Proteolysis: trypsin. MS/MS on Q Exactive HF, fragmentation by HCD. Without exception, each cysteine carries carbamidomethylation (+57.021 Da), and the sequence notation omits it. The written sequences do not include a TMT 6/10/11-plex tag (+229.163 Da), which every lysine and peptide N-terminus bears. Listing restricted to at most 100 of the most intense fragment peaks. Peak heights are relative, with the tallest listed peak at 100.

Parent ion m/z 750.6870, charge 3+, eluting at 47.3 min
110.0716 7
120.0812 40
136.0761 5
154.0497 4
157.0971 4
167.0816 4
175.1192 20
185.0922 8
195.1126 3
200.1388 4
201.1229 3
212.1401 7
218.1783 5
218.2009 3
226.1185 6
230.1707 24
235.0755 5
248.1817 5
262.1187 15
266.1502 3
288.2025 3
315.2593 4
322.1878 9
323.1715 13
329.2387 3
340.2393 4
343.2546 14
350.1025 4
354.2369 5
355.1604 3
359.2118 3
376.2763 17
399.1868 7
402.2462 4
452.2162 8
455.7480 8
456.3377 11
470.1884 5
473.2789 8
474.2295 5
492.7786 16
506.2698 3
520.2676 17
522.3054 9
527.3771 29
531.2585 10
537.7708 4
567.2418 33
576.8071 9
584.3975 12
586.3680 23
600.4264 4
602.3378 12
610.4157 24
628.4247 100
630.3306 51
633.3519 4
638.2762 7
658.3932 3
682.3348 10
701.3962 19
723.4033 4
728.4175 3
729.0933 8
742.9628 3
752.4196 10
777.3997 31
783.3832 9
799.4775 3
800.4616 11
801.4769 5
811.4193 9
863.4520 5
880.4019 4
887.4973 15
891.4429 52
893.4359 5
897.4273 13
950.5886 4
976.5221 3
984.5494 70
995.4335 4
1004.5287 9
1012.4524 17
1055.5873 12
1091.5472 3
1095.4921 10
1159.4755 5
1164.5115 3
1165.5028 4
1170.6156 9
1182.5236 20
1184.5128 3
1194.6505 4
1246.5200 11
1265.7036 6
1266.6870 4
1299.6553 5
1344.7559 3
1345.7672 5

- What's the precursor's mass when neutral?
  (m/z − 1.00728) × 3 = 2249.039 Da.

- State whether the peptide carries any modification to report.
  Yes. What should be reported: oxidation on M9.

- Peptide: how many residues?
  17 residues in total.

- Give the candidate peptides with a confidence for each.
  #1 EDGVFNISM(+15.99)DNTCSLFR | very strong, 99%

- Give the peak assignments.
  891.4429: b6 | 630.3306: b4 | 120.0812: imm F | 777.3997: b5 | 230.1707: tag ion | 175.1192: y1 | 1182.5236: y10-64 | 1012.4524: y8 | 897.4273: y7 | 602.3378: a4 | 1246.5200: y10 | 1095.4921: y9-64 | 682.3348: y5 | 531.2585: b3 | 783.3832: y6 | 1004.5287: b7 | 322.1878: y2 | 522.3054: y4 | 863.4520: a6 | 350.1025: internal-SM(+15.99)D | 995.4335: y8-17 | 880.4019: y7-17 | 359.2118: b1
Likely also present: ILATPPQEDAPSVDIANIR/3 at m/z 750.42, with 288.2025: y2 | 402.2462: y3 | 456.3377: b2 | 527.3771: b3 | 586.3680: y5 | 628.4247: b4 | 701.3962: y6 | 800.4616: y7 | 887.4973: y8 | 950.5886: b7 | 984.5494: y9 | 1055.5873: y10 | 1170.6156: y11 | 1194.6505: b9 | 1265.7036: b10 | 1299.6553: y12